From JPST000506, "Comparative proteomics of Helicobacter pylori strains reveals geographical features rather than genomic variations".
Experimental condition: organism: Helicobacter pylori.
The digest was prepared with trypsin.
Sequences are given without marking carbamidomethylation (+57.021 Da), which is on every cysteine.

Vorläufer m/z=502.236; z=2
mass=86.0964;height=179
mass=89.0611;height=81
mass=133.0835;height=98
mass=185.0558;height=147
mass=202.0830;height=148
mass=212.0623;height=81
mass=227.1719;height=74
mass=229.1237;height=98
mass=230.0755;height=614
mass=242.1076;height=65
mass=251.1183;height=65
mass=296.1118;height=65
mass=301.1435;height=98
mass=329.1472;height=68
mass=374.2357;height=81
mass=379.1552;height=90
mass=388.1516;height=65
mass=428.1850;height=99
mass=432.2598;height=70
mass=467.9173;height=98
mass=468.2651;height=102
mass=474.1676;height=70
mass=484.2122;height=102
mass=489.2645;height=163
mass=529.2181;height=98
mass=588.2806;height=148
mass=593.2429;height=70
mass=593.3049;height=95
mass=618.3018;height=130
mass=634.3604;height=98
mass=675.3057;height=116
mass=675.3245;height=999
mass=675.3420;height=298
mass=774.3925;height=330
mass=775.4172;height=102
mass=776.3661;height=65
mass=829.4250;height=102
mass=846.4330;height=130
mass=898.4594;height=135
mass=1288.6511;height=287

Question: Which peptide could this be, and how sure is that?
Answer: DNVGEDNLK [almost certain, 99%]

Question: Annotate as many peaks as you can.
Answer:
L/I immonium	86.0964
a2	202.0830
b2-H2O	212.0623
b2	230.0755
y5-NH3++	301.1435
b3	329.1472
y3	374.2357
y4	489.2645
y5	618.3018
y6	675.3245
y7	774.3925